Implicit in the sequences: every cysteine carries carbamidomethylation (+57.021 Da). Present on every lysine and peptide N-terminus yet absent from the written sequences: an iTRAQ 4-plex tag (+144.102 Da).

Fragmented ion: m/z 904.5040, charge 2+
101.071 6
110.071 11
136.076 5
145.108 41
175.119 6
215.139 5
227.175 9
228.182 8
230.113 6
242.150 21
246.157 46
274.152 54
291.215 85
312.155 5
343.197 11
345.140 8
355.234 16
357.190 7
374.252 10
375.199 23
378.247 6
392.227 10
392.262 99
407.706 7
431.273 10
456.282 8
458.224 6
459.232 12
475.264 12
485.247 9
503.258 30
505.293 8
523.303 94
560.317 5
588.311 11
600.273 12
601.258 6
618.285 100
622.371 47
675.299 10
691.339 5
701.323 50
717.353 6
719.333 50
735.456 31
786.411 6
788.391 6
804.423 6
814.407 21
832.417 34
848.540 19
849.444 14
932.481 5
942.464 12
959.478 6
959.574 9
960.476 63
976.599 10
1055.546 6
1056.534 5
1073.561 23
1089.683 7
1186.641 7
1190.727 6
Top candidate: ETQDTLQLLVMTK
Confidence in the match: confident, 99%
Also possible: none close
Chemical formula: C73[13C]6H138N18[15N]2O25S
Theoretical neutral mass: 1807.0005 Da
Error: -3.9 ppm
Share of listed intensity explained: 89%
Cleavages seen: 12 of 12
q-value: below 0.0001
Source protein: Tektin-5 (Tekt5, G5E8A8)
Species: Mus musculus
Neutral mass: 1806.993 Da
Residues the ladder does not order: none
Labelled peaks:
101.071 6 immonium Q
110.071 11 ?
136.076 5 ?
145.108 41 tag ion
175.119 6 ?
215.139 5 internal TL
227.175 9 internal LL
228.182 8 ?
230.113 6 internal TQ
242.150 21 internal LQ
246.157 46 a1
274.152 54 b1
291.215 85 y1
312.155 5 ?
343.197 11 internal TLQ
345.140 8 internal TQD
355.234 16 internal LQL
357.190 7 b2-H2O
374.252 10 y2-H2O
375.199 23 b2
378.247 6 ?
392.227 10 ?
392.262 99 y2
407.706 7 ?
431.273 10 ?
456.282 8 internal TLQL
458.224 6 internal QDTL
459.232 12 ?
475.264 12 a3
485.247 9 b3-H2O
503.258 30 b3
505.293 8 y3-H2O
523.303 94 y3
560.317 5 ?
588.311 11 ?
600.273 12 b4-H2O
601.258 6 b4-NH3
618.285 100 b4
622.371 47 y4
675.299 10 ?
691.339 5 a5
701.323 50 b5-H2O
717.353 6 ?
719.333 50 b5
735.456 31 y5
786.411 6 ?
788.391 6 ?
804.423 6 a6
814.407 21 b6-H2O
832.417 34 b6
848.540 19 y6
849.444 14 ?
932.481 5 a7
942.464 12 b7-H2O
959.478 6 ?
959.574 9 y7-NH3
960.476 63 b7
976.599 10 y7
1055.546 6 b8-H2O
1056.534 5 b8-NH3
1073.561 23 b8
1089.683 7 y8
1186.641 7 b9
1190.727 6 y9

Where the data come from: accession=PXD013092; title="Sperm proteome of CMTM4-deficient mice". Species of origin: Mus musculus. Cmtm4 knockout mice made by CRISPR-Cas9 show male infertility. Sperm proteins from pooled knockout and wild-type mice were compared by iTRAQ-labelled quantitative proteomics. The sample: material: sperm; itraq mix: Cmtm4 knockout and wild type. The digesting enzyme was trypsin. Spectra were acquired on Q Exactive.